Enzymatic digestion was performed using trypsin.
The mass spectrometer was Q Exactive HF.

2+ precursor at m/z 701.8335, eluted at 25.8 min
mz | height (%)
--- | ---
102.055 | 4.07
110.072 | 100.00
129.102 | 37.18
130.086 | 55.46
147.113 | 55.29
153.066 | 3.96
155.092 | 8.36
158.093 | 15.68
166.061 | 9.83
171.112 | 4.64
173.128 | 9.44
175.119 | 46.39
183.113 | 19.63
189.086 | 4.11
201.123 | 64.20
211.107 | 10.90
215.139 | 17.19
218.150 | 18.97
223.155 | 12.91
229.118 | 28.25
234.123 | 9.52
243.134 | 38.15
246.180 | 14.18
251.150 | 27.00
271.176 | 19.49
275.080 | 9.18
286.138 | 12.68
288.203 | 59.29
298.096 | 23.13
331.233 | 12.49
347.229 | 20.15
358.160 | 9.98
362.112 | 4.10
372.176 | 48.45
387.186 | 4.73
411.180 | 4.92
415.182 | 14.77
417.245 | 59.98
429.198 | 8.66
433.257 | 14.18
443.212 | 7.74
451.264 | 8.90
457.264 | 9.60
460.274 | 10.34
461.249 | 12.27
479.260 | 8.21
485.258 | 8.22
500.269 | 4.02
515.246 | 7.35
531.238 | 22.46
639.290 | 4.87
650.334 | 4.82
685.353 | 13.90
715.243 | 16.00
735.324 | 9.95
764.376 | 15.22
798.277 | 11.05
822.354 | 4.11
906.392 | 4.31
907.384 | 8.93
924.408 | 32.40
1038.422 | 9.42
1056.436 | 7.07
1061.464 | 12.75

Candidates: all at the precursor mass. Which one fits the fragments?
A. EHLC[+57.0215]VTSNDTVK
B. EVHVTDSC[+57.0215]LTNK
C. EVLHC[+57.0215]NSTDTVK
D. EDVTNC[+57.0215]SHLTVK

EVLHC[+57.0215]NSTDTVK, option C.

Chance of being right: 0.99
Fragment assignments: y1 at 147.113 | y2 at 246.180 | y3 at 347.229 | y6 at 650.334 | y7 at 764.376 | y8 at 924.408 | y9 at 1061.464 | y9++ at 531.238 | b2 at 229.118 | b4 at 479.260 | b5 at 639.290 | b9 at 1056.436 | y1-H2O at 129.102 | y1-NH3 at 130.086 | y8-H2O at 906.392 | y8-NH3 at 907.384 | b2-H2O at 211.107 | b4-H2O at 461.249 | b6-H2O at 735.324 | b7-H2O at 822.354 | b9-H2O at 1038.422 | a1 at 102.055 | a2 at 201.123 | a4 at 451.264 | internal ST at 189.086 | internal LH-CO at 223.155 | internal LH at 251.150 | internal C[+57.0215]N at 275.080 | internal HC[+57.0215] at 298.096 | internal C[+57.0215]NS at 362.112 | internal LHC[+57.0215] at 411.180 | imm. H at 110.072